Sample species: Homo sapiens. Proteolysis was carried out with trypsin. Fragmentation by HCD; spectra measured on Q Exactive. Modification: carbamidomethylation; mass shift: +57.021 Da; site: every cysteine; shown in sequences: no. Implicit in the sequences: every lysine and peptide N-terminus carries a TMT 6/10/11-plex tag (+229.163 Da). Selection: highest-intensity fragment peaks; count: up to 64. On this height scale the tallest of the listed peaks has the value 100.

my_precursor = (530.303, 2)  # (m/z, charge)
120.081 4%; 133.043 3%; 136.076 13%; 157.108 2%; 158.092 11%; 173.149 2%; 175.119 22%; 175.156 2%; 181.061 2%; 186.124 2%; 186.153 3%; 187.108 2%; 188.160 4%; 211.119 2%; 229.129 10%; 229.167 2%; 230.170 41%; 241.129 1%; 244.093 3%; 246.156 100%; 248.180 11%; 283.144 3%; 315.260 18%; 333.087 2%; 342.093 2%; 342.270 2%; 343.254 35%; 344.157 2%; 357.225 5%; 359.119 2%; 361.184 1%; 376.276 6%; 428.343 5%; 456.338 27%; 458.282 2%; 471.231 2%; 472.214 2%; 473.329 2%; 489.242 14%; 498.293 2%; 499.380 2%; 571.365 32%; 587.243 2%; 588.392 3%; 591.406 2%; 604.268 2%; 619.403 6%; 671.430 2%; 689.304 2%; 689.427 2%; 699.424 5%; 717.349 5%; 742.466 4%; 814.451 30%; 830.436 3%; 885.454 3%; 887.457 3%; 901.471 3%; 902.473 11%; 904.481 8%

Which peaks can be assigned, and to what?
175.119 y1 +R | 246.156 y2 +A | 361.184 y3 +D | 489.242 y4 +Q | 604.268 y5 +D | 717.349 y6 +I | 343.254 b1 +L | 456.338 b2 +I | 571.365 b3 +D | 699.424 b4 +Q | 814.451 b5 +D | 157.108 y1-H2O | 158.092 y1-NH3 | 229.129 y2-NH3 | 344.157 y3-NH3 | 471.231 y4-H2O | 472.214 y4-NH3 | 587.243 y5-NH3 | 315.260 a1 | 428.343 a2 | 671.430 a4 | 244.093 DQ internal | 359.119 DQD internal | 230.170 intact tag

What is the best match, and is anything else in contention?
LIDQDAR
Confidence: 99%